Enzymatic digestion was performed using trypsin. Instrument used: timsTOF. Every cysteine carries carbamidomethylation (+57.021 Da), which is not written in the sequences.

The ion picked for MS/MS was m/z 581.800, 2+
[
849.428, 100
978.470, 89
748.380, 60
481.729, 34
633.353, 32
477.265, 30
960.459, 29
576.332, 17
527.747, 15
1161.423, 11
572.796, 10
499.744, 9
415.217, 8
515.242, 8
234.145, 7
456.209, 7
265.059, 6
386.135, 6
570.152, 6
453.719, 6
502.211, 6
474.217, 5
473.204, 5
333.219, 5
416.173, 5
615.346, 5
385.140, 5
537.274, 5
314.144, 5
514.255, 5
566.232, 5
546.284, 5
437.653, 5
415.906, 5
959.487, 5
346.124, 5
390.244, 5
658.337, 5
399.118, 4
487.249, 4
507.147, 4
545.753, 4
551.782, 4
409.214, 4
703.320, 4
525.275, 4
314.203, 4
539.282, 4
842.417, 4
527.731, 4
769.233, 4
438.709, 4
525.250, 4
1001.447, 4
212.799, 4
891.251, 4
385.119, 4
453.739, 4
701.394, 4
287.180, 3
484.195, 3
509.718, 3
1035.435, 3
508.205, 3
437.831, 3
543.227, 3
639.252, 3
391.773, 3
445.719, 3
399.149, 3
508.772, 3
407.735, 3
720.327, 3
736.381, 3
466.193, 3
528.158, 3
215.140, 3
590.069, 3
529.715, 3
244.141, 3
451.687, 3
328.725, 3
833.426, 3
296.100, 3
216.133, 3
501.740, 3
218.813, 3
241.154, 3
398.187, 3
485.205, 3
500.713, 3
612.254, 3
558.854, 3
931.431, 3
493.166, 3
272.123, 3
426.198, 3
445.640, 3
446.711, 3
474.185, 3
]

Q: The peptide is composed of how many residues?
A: Residue count: 12.

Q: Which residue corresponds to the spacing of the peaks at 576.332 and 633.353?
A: Measured gap 57.021 versus residue mass 57.021: a match to glycine (G).

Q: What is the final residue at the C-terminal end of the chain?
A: Residue: lysine (K).

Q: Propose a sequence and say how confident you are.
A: ALETDGVSGVSK, probability 0.99

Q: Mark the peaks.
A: y2-H2O (216.133), y2 (234.145), int. DGV (272.123), int. ETD (346.124), b4 (415.217), y5 (477.265), y11-H2O^2+ (537.274), y11^2+ (546.284), prec-H2O^2+ (572.796), y6 (576.332), y7-H2O (615.346), y7 (633.353), y8 (748.380), y9 (849.428), y10-H2O (960.459), y10 (978.470)

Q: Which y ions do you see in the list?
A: y2, y5, y6, y7, y8, y9, y10 and y11.

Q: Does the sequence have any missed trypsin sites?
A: The peptide contains none.

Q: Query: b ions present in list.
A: b4.